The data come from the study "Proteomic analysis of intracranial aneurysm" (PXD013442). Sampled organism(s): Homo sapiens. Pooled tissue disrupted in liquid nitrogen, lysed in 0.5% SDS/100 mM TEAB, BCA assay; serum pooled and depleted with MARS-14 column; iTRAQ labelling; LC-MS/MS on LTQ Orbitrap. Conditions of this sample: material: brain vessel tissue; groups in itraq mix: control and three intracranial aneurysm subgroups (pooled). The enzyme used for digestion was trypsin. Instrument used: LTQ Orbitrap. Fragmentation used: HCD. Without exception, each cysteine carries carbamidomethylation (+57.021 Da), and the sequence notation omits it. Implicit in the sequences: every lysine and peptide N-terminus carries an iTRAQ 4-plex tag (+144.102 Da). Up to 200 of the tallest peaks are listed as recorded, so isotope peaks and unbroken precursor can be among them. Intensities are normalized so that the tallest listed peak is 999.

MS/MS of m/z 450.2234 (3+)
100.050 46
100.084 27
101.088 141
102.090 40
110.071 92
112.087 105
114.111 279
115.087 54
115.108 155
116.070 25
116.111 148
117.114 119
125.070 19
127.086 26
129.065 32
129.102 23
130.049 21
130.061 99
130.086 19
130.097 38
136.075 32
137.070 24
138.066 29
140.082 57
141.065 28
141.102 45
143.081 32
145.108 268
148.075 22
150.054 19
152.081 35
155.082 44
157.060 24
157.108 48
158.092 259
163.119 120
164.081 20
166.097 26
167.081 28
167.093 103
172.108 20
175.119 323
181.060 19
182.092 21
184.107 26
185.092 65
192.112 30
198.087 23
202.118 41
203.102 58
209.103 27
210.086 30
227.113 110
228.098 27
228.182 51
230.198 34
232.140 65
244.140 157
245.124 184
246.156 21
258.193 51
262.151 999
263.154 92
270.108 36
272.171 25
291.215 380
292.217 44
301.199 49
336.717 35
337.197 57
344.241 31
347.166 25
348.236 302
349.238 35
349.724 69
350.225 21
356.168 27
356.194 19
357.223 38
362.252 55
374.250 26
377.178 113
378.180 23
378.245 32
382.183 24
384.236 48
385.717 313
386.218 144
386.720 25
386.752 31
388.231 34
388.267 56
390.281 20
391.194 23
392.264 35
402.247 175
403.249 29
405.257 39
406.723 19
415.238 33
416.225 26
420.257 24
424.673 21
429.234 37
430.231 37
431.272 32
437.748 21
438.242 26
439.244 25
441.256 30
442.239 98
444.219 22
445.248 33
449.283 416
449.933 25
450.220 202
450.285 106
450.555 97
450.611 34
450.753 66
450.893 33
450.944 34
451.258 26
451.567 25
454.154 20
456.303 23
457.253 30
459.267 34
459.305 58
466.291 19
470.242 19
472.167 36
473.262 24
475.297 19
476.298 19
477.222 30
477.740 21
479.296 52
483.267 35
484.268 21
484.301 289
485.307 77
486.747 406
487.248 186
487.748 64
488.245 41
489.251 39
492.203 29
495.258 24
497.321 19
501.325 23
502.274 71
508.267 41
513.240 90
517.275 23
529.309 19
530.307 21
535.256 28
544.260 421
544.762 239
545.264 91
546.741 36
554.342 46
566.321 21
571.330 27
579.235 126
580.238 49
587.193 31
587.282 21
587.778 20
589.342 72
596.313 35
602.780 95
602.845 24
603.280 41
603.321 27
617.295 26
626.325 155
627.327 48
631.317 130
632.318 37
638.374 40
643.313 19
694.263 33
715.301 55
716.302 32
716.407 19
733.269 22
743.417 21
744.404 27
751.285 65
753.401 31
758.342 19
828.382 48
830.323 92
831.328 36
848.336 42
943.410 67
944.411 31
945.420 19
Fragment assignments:
262.15 y2
544.26 b9++
486.75 b8++
175.12 y1
385.72 b6++
484.30 b3-NH3
114.11 reporter
145.11 cleaved tag
158.09 y1-NH3
544.76 b9++ M+1
487.25 b8++ M+1
245.12 y2-NH3
244.14 y2-H2O
115.11 reporter
116.11 reporter
386.22 b6++ M+1
579.24 y5
117.11 reporter
377.18 y3
112.09 immonium R-NH3
830.32 y8-H2O
263.15 y2 M+1
545.26 b9++ M+2
485.31 b3-NH3 M+1
751.29 y7
487.75 b8++ M+2
258.19 b1
580.24 y5 M+1
157.11 y1-H2O
155.08 internal PG
848.34 y8
488.25 b8++ M+3
638.37 b5-NH3
429.23 b7++
472.17 internal PGDSD
831.33 y8-H2O M+1
270.11 internal PGD
230.20 a1
694.26 y6
753.40 b6-NH3
587.19 internal PGDSDD
492.20 y4
535.26 b9-H2O++
127.09 internal PG-CO
386.72 b6++ M+2
501.33 b3
378.18 y3 M+1
733.27 y7-H2O
444.22 precursor-H2O+++
424.67 y8++
477.74 b8-H2O++
Hits:
1. ISRPGDSDDSR | 99%
PTMs: only the fixed ones; Theoretical neutral mass: 1347.6501 Da; Explained intensity: 48%; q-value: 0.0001; Protein match: Heterogeneous nuclear ribonucleoprotein L (HNRNPL, P14866); Position in protein: 179-189; Protein's organism: Homo sapiens; Precursor neutral mass: 1347.648 Da